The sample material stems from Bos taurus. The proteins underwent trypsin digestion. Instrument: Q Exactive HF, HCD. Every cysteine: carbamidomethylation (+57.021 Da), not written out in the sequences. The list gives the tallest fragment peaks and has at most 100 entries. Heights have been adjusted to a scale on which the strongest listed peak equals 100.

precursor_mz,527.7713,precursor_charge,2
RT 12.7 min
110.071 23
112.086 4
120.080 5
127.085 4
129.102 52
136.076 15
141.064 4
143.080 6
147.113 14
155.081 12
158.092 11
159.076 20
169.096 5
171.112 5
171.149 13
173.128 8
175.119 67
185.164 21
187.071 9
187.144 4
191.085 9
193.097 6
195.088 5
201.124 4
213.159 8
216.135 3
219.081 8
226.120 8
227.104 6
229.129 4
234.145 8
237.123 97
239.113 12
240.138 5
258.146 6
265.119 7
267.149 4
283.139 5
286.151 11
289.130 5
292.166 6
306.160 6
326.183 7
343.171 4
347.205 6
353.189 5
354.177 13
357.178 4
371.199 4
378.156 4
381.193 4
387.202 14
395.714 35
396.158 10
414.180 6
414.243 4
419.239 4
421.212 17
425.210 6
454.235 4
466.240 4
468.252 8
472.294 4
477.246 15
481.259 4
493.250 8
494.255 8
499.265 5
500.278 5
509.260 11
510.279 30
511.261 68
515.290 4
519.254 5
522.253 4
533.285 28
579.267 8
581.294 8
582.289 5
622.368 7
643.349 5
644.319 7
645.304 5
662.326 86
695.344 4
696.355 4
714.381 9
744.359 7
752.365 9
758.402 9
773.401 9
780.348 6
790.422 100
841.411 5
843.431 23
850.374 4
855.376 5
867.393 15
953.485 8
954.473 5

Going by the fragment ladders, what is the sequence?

Precursor: m/z 527.7713; charge: 2+; neutral mass: 1053.528 Da.

Reading from the C-terminal end, the y series starts at water plus a proton (19.018):
y1 175.119: +156.101 = R
y2 306.160: +131.041 = M
y3 419.239: +113.079 = L/I
y4 533.285: +114.046 = N
y5 662.326: +129.041 = E
y6 790.422: +128.096 = K
y7 953.485: +163.063 = Y
Subtract the last y ion from the whole peptide (MH+): 101.05 = T

We read the b series from the N-terminus, starting from a proton (1.007):
b2 265.119: +264.112 = possibly T + Y (order not shown)
b4 522.253: +257.134 = possibly A + W, or E + K, or R + T (order not shown)

The matched sequence, TYKENIMR, has a theoretical mass of 1053.528 Da. The masses do not tell L from I, so that choice is not read from the ladders.

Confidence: 0.99
Annotation: immonium R-NH3 = 112.086 | immonium Y = 136.076 | y1-NH3 = 158.092 | y1 = 175.119 | a2 = 237.123 | int. KE = 258.146 | b2 = 265.119 | y4++ = 267.149 | y2-NH3 = 289.130 | int. YK = 292.166 | y2 = 306.160 | int. ENI = 357.178 | y6-NH3++ = 387.202 | y6++ = 395.714 | y3 = 419.239 | y7++ = 477.246 | p-NH3++ = 519.254 | b4 = 522.253 | y4 = 533.285 | y5-H2O = 644.319 | y5-NH3 = 645.304 | y5 = 662.326 | y6-NH3 = 773.401 | y6 = 790.422 | y7 = 953.485